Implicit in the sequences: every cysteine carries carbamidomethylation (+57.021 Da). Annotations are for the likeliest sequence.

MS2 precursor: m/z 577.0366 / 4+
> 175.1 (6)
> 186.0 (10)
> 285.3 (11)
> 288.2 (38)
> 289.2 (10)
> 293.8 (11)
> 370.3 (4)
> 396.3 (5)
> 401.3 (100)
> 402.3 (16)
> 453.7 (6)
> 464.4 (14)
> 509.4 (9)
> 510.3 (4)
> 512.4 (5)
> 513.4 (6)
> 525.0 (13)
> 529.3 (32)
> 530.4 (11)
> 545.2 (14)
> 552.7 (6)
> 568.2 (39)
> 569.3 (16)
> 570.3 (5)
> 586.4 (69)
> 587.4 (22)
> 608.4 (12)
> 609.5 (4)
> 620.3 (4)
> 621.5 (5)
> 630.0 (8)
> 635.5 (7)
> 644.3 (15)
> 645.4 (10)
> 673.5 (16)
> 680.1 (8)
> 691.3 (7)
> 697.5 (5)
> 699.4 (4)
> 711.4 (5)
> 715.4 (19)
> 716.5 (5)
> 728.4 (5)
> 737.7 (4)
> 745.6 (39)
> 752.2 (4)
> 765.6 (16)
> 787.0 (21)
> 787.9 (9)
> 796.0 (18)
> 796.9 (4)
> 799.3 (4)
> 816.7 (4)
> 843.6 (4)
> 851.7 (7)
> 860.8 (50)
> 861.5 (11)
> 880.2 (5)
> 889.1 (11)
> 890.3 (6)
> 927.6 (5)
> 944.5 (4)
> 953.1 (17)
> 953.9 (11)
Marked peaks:
175.1 → y(1)
288.2 → y(2)
401.3 → y(3)
529.3 → y(4)
586.4 → y(5)
293.8 → y(5)^2
715.4 → y(6)
509.4 → b(8)^2
745.6 → b(12)^2
796.0 → b(13)^2
860.8 → b(14)^2
889.1 → b(15)^2
953.1 → b(16)^2
673.5 → b(17)^3
512.4 → y(4)-NH3
787.0 → b(13)-H2O^2
402.3 → y(3) iso1
530.4 → y(4) iso1
587.4 → y(5) iso1
716.5 → y(6) iso1
Sequence: IENHYFVNHGFMTEGQLIR
P(correct): 99%
Close rivals: none in contention
Modifications: none | Theoretical neutral mass: 2304.1110 Da | Share of listed intensity explained: 59% | Cleavages seen: 8 of 18 | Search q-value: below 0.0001 | Neutral mass: 2304.117 Da

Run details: The sample was prepared from Cutibacterium granulosum DSM 20700. The sample was digested using trypsin. MS instrument: Orbitrap Fusion Lumos | fragmentation: CID. The fragment scans are low resolution (about ±0.5 m/z).